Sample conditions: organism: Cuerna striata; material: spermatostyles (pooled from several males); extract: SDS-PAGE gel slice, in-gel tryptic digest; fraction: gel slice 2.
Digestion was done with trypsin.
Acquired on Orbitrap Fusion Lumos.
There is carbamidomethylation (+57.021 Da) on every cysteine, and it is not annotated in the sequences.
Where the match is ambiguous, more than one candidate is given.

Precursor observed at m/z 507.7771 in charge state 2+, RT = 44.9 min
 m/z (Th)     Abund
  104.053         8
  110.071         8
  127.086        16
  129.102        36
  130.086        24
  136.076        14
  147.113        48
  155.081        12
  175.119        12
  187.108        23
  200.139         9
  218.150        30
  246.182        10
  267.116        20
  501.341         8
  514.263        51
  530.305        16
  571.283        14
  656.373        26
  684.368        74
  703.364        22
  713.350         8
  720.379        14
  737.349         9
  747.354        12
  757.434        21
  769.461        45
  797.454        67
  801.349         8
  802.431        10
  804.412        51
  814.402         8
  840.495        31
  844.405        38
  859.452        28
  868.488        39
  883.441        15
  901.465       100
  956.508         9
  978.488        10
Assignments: 147.11 is y1, 246.18 is y2, 703.36 is y6, 804.41 is y7, 901.47 is y8, 129.10 is y1-H2O, 130.09 is y1-NH3
First choice: LPTEDNVVK (confidence 0.99)
PTMs: none; Molecular formula: C44H75N11O16; Monoisotopic mass: 1013.5393 Da; Matched intensity: 29%; Backbone bonds with an ion: 5 of 8; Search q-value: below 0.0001; From protein: Calponin-homology (CH) domain-containing protein (g.31663, A0A1B6FQG1); Residues: 607-615; Observed mass: 1013.540 Da; Order taken from the database: E4-V7